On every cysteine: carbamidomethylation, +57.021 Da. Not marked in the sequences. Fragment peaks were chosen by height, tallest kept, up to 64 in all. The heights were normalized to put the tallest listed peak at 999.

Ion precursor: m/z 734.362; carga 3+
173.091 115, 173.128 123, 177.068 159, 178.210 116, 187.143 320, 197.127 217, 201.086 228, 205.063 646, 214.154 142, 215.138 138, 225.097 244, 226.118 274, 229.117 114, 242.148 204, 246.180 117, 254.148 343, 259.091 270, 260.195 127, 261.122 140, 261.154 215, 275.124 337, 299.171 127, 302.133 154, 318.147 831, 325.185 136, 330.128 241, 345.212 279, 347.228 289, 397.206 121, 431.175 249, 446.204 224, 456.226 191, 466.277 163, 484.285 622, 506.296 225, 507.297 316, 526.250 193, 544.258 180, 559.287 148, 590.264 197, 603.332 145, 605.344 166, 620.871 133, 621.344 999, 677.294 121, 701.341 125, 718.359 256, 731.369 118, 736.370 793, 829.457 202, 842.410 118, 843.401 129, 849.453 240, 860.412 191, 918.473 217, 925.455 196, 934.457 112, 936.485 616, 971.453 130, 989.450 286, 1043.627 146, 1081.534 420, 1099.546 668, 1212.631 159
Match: M[Oxidation]GLQLTAEEIYSIN[Deamidated]HHSLK
P(correct): 99%
Next best: nothing close
Formula: C96H153N25O32S
Backbone bonds with an ion: 15 of 18
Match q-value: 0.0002
Taxon: Flavobacterium johnsoniae
Precursor neutral mass: 2200.064 Da
Explained peaks:
y2: 260.20
y3: 347.23
y4: 484.29
y5: 621.34
y6: 736.37
y7: 849.45
y8: 936.49
y9: 1099.55
y10: 1212.63
b2: 205.06
b3: 318.15
b4: 446.20
b5: 559.29
b7: 731.37
b8: 860.41
b9: 989.45
b17^2: 971.45
y4-H2O: 466.28
y5-H2O: 603.33
y6-H2O: 718.36
y8-H2O: 918.47
y9-H2O: 1081.53
b3-CH4SO: 254.15
b8-H2O: 842.41
b9-CH4SO: 925.46
a2: 177.07
TA internal: 173.09
LT-CO internal: 187.14
LT-H2O internal: 197.13
AE internal: 201.09
LQ-CO internal: 214.15
LT internal: 215.14
HS internal: 225.10
IN[Deamidated] internal: 229.12
LQ internal: 242.15
EE internal: 259.09
HH internal: 275.12
GLQ internal: 299.17
TAE internal: 302.13
AEE internal: 330.13
TAEE internal: 431.18

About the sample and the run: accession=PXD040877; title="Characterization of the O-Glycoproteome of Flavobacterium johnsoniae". Taxon: Flavobacterium johnsoniae UW101. The sample: strain: UW101; material: soluble fraction; extract: SDS-PAGE gel bands, trypsin digest. The digest was prepared with trypsin. MS instrument: Orbitrap Fusion Lumos.